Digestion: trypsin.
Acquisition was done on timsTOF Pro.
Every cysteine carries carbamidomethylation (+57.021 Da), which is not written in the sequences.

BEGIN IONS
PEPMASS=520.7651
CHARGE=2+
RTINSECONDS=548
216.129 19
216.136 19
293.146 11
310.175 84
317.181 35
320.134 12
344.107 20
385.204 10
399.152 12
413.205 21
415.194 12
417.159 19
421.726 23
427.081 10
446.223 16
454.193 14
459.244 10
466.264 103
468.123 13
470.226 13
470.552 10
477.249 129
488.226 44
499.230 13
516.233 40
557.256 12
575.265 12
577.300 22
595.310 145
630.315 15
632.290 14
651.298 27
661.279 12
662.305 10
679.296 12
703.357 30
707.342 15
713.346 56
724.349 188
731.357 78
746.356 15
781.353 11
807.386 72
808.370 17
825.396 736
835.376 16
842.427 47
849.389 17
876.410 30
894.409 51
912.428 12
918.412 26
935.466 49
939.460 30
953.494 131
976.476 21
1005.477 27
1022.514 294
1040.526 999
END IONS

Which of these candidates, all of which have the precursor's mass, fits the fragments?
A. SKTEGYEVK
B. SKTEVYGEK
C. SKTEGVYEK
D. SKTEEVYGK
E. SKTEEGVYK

SKTEEGVYK, labeled E. Per candidate, the matched b and y ions number 10 for A, 10 for B, 10 for C, 12 for D and 15 for E.

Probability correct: 99%
Fragment matches: 216.136 is b2, 293.146 is y2-NH3, 310.175 is y2, 317.181 is b3, 413.205 is y7++, 417.159 is TEEG internal, 446.223 is b4, 466.264 is y4, 477.249 is y8++, 557.256 is b5-H2O, 575.265 is b5, 577.300 is y5-H2O, 595.310 is y5, 632.290 is b6, 703.357 is a7, 713.346 is b7-H2O, 724.349 is y6, 731.357 is b7, 807.386 is y7-H2O, 808.370 is y7-NH3, 825.396 is y7, 876.410 is b8-H2O, 894.409 is b8, 953.494 is y8, 1040.526 is precursor